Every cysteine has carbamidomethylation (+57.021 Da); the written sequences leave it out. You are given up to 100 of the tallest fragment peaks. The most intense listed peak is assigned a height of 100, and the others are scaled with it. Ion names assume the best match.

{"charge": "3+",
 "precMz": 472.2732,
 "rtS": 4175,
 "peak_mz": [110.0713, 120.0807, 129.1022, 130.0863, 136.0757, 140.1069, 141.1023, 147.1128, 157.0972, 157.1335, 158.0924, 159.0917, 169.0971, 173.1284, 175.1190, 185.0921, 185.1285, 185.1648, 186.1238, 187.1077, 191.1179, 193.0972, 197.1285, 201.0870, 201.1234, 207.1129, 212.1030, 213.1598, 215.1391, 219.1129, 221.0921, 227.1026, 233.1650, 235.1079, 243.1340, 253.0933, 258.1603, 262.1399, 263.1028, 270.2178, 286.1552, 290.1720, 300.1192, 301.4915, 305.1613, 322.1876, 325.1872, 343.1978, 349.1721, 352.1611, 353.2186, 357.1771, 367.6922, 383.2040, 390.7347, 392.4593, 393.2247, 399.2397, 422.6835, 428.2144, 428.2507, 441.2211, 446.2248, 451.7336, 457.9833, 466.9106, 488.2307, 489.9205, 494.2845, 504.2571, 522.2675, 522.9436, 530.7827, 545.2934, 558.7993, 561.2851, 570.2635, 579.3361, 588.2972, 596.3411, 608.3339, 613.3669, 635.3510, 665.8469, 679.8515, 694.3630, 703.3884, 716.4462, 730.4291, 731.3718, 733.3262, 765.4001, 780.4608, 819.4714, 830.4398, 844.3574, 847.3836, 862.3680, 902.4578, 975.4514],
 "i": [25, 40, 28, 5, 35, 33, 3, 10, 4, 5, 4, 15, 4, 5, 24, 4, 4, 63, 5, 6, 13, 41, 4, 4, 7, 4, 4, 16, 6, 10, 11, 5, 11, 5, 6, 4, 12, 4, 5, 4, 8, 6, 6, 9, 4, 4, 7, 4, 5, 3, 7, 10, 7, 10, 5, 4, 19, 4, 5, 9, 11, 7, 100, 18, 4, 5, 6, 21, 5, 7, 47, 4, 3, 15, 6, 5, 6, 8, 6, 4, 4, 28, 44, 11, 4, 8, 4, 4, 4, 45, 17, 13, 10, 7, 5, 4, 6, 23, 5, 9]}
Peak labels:
175.1190,y1 +R
322.1876,y2 +F
393.2247,y3 +A
522.2675,y4 +E
635.3510,y5 +I
819.4714,y6 +K[+56.0262]
494.2845,y8++ +PA
428.2507,b4
596.3411,b6 +PA
780.4608,b7 +K[+56.0262]
390.7347,b7++
158.0924,y1-NH3
305.1613,y2-NH3
504.2571,y4-H2O
141.1023,b3-H2O++
353.2186,int(PAK[+56.0262])
120.0807,imm. F
Peptide: VKAEPAK[+56.0262]IEAFR
Estimated confidence: highly likely, 90%
Bonds covered: 7 of 11 | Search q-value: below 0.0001 | Organism: Homo sapiens | Observed mass: 1413.798 Da

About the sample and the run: Species listed for the study: Escherichia coli and Homo sapiens. Enzymatic digestion was performed using trypsin. The measurements used Orbitrap Eclipse as the mass spectrometer and HCD for fragmentation.